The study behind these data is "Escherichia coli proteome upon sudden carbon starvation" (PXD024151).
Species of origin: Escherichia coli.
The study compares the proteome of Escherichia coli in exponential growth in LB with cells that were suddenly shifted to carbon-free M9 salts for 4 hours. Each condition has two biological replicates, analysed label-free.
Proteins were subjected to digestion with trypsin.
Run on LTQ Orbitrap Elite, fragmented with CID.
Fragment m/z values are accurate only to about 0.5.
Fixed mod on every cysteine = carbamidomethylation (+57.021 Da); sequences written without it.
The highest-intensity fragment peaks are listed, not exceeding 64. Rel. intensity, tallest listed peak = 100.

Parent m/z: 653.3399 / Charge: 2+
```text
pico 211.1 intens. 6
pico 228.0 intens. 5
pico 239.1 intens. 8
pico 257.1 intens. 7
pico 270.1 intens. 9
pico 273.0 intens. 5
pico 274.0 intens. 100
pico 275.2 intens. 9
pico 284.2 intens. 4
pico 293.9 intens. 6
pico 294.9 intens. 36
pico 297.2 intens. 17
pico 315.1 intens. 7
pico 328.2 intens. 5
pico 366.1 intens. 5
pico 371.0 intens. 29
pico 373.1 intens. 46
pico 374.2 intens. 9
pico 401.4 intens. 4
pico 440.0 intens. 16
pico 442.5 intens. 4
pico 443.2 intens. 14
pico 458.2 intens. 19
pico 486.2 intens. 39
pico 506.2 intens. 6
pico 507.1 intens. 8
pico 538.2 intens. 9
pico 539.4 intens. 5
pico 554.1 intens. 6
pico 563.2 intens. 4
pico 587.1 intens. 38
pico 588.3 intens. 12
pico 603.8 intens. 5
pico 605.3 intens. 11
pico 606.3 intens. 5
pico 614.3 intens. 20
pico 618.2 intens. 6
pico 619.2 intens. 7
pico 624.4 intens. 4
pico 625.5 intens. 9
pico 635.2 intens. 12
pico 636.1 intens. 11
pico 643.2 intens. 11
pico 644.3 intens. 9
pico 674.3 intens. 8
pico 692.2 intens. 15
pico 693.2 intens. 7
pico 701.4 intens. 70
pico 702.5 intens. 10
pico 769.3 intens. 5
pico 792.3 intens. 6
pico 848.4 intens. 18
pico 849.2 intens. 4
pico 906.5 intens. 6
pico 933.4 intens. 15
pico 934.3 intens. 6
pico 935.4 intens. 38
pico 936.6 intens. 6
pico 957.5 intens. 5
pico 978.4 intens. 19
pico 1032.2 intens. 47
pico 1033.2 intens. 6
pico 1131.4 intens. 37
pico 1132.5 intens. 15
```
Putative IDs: {"[Gln->pyro-Glu]-QAGMSFSQLVVR": "99%"}
Theoretical neutral mass: 1304.6547 Da
Precursor error: +8.1 ppm
Matched intensity: 69%
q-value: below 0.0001
Source protein: D-alanine--D-alanine ligase B (ddlB, Q8X9Y6)
Peak annotations:
```text
pico 211.1 intens. 6 (?)
pico 228.0 intens. 5 (?)
pico 239.1 intens. 8 (?)
pico 257.1 intens. 7 (y2-NH3)
pico 270.1 intens. 9 (?)
pico 273.0 intens. 5 (?)
pico 274.0 intens. 100 (y2)
pico 275.2 intens. 9 (?)
pico 284.2 intens. 4 (?)
pico 293.9 intens. 6 (?)
pico 294.9 intens. 36 (?)
pico 297.2 intens. 17 (?)
pico 315.1 intens. 7 (?)
pico 328.2 intens. 5 (?)
pico 366.1 intens. 5 (?)
pico 371.0 intens. 29 (b4)
pico 373.1 intens. 46 (y3)
pico 374.2 intens. 9 (y3 13C)
pico 401.4 intens. 4 (?)
pico 440.0 intens. 16 (b5-H2O)
pico 442.5 intens. 4 (?)
pico 443.2 intens. 14 (?)
pico 458.2 intens. 19 (b5)
pico 486.2 intens. 39 (y4)
pico 506.2 intens. 6 (?)
pico 507.1 intens. 8 (?)
pico 538.2 intens. 9 (?)
pico 539.4 intens. 5 (?)
pico 554.1 intens. 6 (?)
pico 563.2 intens. 4 (?)
pico 587.1 intens. 38 (b6-H2O)
pico 588.3 intens. 12 (b6-H2O 13C)
pico 603.8 intens. 5 (?)
pico 605.3 intens. 11 (b6)
pico 606.3 intens. 5 (b6 13C)
pico 614.3 intens. 20 (y5)
pico 618.2 intens. 6 (?)
pico 619.2 intens. 7 (?)
pico 624.4 intens. 4 (?)
pico 625.5 intens. 9 (?)
pico 635.2 intens. 12 (?)
pico 636.1 intens. 11 (?)
pico 643.2 intens. 11 (?)
pico 644.3 intens. 9 (?)
pico 674.3 intens. 8 (b7-H2O)
pico 692.2 intens. 15 (b7)
pico 693.2 intens. 7 (b7 13C)
pico 701.4 intens. 70 (y6)
pico 702.5 intens. 10 (y6 13C)
pico 769.3 intens. 5 (?)
pico 792.3 intens. 6 (a8)
pico 848.4 intens. 18 (y7)
pico 849.2 intens. 4 (?)
pico 906.5 intens. 6 (?)
pico 933.4 intens. 15 (b9)
pico 934.3 intens. 6 (b9 13C)
pico 935.4 intens. 38 (y8)
pico 936.6 intens. 6 (y8 13C)
pico 957.5 intens. 5 (?)
pico 978.4 intens. 19 (?)
pico 1032.2 intens. 47 (b10)
pico 1033.2 intens. 6 (b10 13C)
pico 1131.4 intens. 37 (b11)
pico 1132.5 intens. 15 (b11 13C)
```